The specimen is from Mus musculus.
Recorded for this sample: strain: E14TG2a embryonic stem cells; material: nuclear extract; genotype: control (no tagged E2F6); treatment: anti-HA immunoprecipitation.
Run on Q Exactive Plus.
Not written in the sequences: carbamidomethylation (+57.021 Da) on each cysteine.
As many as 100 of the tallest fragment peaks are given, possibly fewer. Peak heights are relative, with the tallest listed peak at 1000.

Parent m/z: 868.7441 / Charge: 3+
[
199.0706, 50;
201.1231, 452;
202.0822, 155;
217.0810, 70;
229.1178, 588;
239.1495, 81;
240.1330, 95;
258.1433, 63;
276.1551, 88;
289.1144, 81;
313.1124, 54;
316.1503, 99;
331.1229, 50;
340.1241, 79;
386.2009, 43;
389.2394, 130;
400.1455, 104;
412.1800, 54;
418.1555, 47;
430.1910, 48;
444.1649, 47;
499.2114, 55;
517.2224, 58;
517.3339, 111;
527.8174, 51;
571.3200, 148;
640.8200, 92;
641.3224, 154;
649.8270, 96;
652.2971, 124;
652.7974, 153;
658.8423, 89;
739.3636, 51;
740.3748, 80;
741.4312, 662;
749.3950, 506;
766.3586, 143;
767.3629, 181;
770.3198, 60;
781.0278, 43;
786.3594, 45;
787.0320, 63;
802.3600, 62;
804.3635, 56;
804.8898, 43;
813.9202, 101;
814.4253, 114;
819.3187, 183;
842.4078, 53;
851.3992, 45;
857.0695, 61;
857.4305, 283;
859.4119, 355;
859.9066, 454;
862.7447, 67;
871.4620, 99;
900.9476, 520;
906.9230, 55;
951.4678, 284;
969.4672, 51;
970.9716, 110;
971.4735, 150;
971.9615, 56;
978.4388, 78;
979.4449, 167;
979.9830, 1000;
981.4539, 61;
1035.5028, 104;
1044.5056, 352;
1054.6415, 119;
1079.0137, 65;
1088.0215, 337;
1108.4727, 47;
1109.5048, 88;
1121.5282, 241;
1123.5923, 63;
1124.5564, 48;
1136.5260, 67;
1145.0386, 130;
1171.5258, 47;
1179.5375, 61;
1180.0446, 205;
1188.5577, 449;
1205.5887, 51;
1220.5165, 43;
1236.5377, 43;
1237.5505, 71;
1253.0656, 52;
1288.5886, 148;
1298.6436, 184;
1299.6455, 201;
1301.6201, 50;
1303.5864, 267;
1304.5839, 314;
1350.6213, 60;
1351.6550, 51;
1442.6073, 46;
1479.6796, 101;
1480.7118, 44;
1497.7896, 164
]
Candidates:
1) VESNSEGTSSEPCADRPNAVKLEK: firm, 99%
Mods: only the fixed ones; Formula: C105H174N32O43S; Matched intensity: 53%; Bonds covered: 15 of 23; Protein's organism: Mus musculus; Measured neutral mass: 2603.210 Da
Fragment annotation:
276.16 → y2
389.24 → y3
517.33 → y4
1054.64 → y9
527.82 → y9^2
1497.79 → y13
749.40 → y13^2
813.92 → y14^2
857.43 → y15^2
900.95 → y16^2
951.47 → y17^2
979.98 → y18^2
1044.51 → y19^2
1088.02 → y20^2
1145.04 → y21^2
1188.56 → y22^2
1253.07 → y23^2
229.12 → b2
316.15 → b3
430.19 → b4
517.22 → b5
258.14 → y2-18
970.97 → y18-18^2
971.47 → y18-17^2
1035.50 → y19-18^2
1079.01 → y20-18^2
1136.53 → y21-17^2
1179.54 → y22-18^2
1180.04 → y22-17^2
412.18 → b4-18
499.21 → b5-18
201.12 → a2
862.74 → prec-18^3
199.07 → int. ES-18
202.08 → int. SN
217.08 → int. ES
289.11 → int. SNS
313.11 → int. ESN-18
331.12 → int. ESN
418.16 → int. ESNS
814.43 → y14^2 iso1
971.96 → y18-17^2 iso1